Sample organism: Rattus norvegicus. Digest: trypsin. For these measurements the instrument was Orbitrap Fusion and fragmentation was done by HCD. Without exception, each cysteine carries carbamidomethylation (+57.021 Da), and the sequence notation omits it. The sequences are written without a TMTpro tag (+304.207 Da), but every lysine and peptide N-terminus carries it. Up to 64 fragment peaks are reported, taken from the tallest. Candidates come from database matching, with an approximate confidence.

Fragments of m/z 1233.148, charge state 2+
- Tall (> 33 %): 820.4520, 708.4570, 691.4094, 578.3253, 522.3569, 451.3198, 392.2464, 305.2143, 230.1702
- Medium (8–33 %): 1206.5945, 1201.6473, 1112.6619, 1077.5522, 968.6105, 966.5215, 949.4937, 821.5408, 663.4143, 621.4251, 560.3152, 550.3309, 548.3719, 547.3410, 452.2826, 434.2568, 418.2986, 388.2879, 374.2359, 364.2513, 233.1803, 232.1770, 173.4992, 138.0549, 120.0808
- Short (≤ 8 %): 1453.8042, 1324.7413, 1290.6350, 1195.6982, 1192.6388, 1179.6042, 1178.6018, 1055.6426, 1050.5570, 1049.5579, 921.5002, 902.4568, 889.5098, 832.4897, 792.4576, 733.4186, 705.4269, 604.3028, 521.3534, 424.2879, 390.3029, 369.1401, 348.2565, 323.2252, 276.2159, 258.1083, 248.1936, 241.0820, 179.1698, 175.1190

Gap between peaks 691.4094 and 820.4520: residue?
The spacing of 129.0426 matches glutamate (E), whose residue mass is 129.0426.

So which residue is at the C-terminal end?
Lysine, i.e. K.

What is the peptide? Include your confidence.
SWIEEQEM[Oxidation]GSFLSVAK
Confidence: very strong, 99%
Not ruled out: none close

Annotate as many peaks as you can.
  451.32 y1
  522.36 y2
  621.43 y3
  708.46 y4
  821.54 y5
  968.61 y6
  1055.64 y7
  1112.66 y8
  392.25 b1
  578.33 b2
  691.41 b3
  820.45 b4
  949.49 b5
  1077.55 b6
  1206.59 b7
  1195.70 y9-CH4SO
  1324.74 y10-CH4SO
  560.32 b2-H2O
  364.25 a1
  550.33 a2
  663.41 a3
  792.46 a4
  921.50 a5
  1049.56 a6
  1178.60 a7
  258.11 internal-EQ
  120.08 imm. F
  305.21 intact tag
  1050.56 a6 isotope
  1179.60 a7 isotope

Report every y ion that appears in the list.
y1, y2, y3, y4, y5, y6, y7 and y8.

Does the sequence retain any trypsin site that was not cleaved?
No, none.